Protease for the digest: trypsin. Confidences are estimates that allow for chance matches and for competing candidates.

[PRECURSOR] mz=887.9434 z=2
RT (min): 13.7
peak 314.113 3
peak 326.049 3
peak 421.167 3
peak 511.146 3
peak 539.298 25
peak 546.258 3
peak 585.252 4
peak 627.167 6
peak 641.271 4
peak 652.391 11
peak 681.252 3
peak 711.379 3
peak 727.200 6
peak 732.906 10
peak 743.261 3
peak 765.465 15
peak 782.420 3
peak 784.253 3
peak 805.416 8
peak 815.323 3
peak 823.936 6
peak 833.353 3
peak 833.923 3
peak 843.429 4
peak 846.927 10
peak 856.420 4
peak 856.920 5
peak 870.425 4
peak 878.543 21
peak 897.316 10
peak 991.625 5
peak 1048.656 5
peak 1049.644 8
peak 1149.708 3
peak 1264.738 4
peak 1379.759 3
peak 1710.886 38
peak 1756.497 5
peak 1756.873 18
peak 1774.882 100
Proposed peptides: {"M[Oxidation]TM[Oxidation]DDTGLLLIGGLHR": 0.99}
Mods: oxidation on M1 and oxidation on M3 | Precursor error: -1.7 ppm | Intensity explained: 31% | Bond coverage: 9 of 15 | Measured neutral mass: 1773.872 Da | Order not fixed by the main ion series: M1-M3, G12-R16
Peak assignments: 539.298 y5, 878.543 y8, 765.465 y7, 652.391 y6, 897.316 b8, 805.416 y15-H2O++, 1048.656 y10, 991.625 y9, 1264.738 y12, 784.253 b7, 1379.759 y13, 1149.708 y11, 511.146 b4